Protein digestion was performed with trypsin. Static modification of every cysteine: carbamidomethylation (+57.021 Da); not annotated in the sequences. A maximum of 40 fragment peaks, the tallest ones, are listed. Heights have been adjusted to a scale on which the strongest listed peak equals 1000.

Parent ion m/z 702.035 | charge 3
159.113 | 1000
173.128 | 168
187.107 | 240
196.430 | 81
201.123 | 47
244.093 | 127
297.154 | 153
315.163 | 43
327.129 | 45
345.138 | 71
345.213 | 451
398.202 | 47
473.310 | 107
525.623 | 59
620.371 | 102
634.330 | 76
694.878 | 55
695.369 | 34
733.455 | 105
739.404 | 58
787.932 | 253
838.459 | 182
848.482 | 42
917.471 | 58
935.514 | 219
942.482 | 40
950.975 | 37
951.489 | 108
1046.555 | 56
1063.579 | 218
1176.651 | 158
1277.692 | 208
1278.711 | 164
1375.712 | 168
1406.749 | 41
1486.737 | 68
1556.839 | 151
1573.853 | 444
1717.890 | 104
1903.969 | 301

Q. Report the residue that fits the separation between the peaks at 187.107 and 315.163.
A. A residue mass of 128.059, that of glutamine (Q), matches the observed gap of 128.056.

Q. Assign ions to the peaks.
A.
| m/z | ion |
|---|---|
| 159.113 | a(2) |
| 345.213 | y(3) |
| 1573.853 | y(14) |
| 187.107 | b(2) |
| 935.514 | y(8) |
| 1063.579 | y(9) |
| 1277.692 | y(11) |
| 1176.651 | y(10) |
| 297.154 | b(3)-H2O |
| 1556.839 | y(14)-NH3 |
| 244.093 | int QD |
| 473.310 | y(4) |
| 733.455 | y(6) |
| 620.371 | y(5) |
| 345.138 | int QDT |
| 1046.555 | y(9)-NH3 |
| 694.878 | y(12)-NH3^2 |
| 398.202 | int TPAQ |
| 327.129 | int QDT-H2O |
| 315.163 | b(3) |
| 848.482 | y(7) |
| 950.975 | y(17)-NH3^2 |

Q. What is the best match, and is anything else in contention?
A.
- SVQDTPAQTLQSDIFKPTK (prob. 0.99)

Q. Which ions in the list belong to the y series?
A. y3, y4, y5, y6, y7, y8, y9, y10, y11 and y14.

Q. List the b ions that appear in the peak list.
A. b2 and b3.

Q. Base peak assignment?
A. mz=159.113; ion=a(2); description=the first 2 residues (SV), charge 1+, minus CO